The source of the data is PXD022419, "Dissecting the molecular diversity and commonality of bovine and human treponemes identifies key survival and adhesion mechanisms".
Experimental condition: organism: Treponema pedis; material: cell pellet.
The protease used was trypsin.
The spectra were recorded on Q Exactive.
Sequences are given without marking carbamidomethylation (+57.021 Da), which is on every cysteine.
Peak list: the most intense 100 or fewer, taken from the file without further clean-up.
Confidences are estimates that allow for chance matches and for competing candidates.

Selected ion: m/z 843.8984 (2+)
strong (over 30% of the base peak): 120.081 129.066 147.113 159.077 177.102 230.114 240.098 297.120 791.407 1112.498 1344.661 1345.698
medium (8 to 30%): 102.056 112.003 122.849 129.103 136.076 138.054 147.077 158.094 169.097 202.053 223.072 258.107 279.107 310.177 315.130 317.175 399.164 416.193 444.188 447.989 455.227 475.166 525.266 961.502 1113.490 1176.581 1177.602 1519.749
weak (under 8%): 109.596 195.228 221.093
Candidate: EQGFLSEEELNTYK [highly likely]
Error: +2.3 ppm | Bonds covered: 6 of 13 | Protein match: 4-alpha-glucanotransferase (malQ, S5ZWW9) | Position in protein: 77-90 | Residues whose order the peaks leave open: E1-Q2, F4-L5, S6-L10, N11-T12
What each peak is:
- immonium F, 120.081
- b(3)-H2O+, 297.120
- b(2)-H2O+, 240.098
- a(2)+, 230.114
- y(9)+, 1112.498
- y(1)+, 147.113
- b(3)+, 315.130
- y(4)+, 525.266
- a(1)+, 102.056
- immonium Y, 136.076
- y(1)-H2O+, 129.103
- b(4)-H2O+, 444.188
- b(2)+, 258.107
- internal SEEE, 475.166
- y(2)+, 310.177